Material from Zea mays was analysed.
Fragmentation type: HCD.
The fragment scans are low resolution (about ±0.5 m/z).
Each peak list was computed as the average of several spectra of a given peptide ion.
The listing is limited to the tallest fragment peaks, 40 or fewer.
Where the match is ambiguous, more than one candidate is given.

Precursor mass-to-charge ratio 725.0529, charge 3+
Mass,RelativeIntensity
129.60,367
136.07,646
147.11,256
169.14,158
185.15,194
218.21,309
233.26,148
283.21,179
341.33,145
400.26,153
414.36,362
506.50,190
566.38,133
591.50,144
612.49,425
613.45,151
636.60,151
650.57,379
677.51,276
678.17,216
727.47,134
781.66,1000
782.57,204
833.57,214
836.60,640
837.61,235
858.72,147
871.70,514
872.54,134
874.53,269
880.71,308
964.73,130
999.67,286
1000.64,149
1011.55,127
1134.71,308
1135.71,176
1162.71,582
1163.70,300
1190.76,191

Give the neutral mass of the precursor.
Taking the proton mass 1.00728 off the m/z and then multiplying by 3 gives 2172.137 Da.

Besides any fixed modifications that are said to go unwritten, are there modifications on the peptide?
No reportable modification.

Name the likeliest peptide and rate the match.
AIRPILGDYYHFDPTPVAK
Confidence: very strong, 99%

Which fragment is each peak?
136.07 is imm. Y; 147.11 is y1+; 185.15 is b2+; 218.21 is y2+; 341.33 is b3+; 414.36 is y4+; 506.50 is y9++; 612.49 is y6+; 613.45 is y6+ isotope; 636.60 is a6+; 650.57 is b11++; 727.47 is y7+; 781.66 is b13++; 836.60 is b8+; 837.61 is b8+ isotope; 871.70 is b15-H2O++; 874.53 is y8+; 880.71 is b15++; 999.67 is b9+; 1000.64 is b9+ isotope; 1011.55 is y9+; 1162.71 is b10+; 1163.70 is b10+ isotope